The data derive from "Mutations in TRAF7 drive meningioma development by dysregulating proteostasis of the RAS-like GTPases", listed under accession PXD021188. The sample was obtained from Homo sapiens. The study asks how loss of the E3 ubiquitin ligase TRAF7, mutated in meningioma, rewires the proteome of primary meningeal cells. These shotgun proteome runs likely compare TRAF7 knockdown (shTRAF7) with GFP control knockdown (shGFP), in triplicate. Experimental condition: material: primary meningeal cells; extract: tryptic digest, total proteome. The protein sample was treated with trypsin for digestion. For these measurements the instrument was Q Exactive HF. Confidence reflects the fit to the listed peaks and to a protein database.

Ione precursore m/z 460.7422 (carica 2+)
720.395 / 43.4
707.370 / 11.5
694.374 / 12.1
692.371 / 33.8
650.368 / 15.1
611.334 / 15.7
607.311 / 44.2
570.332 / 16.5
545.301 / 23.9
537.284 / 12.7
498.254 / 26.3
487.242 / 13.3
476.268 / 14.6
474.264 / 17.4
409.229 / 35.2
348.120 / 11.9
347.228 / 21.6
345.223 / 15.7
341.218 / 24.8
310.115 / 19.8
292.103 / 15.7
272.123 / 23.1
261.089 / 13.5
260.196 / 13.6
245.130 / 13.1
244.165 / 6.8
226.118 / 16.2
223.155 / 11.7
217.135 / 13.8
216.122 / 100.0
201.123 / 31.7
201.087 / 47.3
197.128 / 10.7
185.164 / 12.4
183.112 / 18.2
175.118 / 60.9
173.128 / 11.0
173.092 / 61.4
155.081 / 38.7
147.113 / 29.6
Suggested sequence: AEIMESIK [high, 99%]
Calculated monoisotopic mass: 919.4685 Da; Share of listed intensity explained: 29%; Backbone bonds with an ion: 6 of 7; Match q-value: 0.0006; From protein: Structural maintenance of chromosomes protein 1A (SMC1A, Q14683); Position in protein: 501-508; Taxon: Homo sapiens; Residues the ladder does not order: A1-E2
Annotation:
y_1: 147.113
a_2: 173.092
b_2: 201.087
y_2: 260.196
y_3: 347.228
internal MES: 348.120
y_4: 476.268
y_5: 607.311
y_6: 720.395